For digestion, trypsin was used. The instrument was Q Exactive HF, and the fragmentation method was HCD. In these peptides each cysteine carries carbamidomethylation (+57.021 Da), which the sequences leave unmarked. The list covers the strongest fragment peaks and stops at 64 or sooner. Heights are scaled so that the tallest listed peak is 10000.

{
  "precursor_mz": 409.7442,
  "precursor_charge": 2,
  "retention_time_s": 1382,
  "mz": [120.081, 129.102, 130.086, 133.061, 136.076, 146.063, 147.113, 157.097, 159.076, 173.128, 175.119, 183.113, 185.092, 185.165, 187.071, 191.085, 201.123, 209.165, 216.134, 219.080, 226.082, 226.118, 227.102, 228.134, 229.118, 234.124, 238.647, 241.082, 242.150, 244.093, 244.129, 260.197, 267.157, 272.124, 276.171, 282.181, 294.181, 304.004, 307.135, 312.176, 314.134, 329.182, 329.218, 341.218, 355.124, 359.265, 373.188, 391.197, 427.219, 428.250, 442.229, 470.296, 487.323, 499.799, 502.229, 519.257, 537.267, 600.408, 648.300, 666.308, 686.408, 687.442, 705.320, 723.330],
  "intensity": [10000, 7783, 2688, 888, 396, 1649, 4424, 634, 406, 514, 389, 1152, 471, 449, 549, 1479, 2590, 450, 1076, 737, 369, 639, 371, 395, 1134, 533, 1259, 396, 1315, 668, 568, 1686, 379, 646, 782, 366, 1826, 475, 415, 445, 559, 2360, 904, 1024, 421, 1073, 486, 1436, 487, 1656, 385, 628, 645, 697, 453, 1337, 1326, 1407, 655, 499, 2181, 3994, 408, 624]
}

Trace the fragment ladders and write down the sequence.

For the precursor at m/z 409.7442 in charge state 2+, the neutral mass is 817.474 Da.

y series read C-terminus first; origin at water plus a proton (19.018):
y1 147.113: +128.095 = K
y2 260.197: +113.084 = L/I
y3 359.265: +99.068 = V
y4 487.323: +128.058 = Q
y5 600.408: +113.085 = L/I
y6 687.442: +87.034 = S
Step from the final y ion to the whole peptide (MH+): 131.04 = M

It matches MSLQVIK, which is 817.473 Da by calculation. Telling L from I takes more than these masses.

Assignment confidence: 0.99
Matched peaks: 129.102 y1-H2O, 147.113 y1, 687.442 y6, 130.086 y1-NH3, 329.182 internal-SLQ, 260.197 y2, 428.250 internal-SLQV, 191.085 a2, 600.408 y5, 359.265 y3, 341.218 internal-LQV, 219.080 b2, 487.323 y4, 470.296 y4-NH3
Likely interfering peptide: FKDLGEENFK, 3+, precursor 409.54. Ions: 276.171 b2, 294.181 y2, 391.197 b3, 537.267 y4, 666.308 y5, 723.330 y6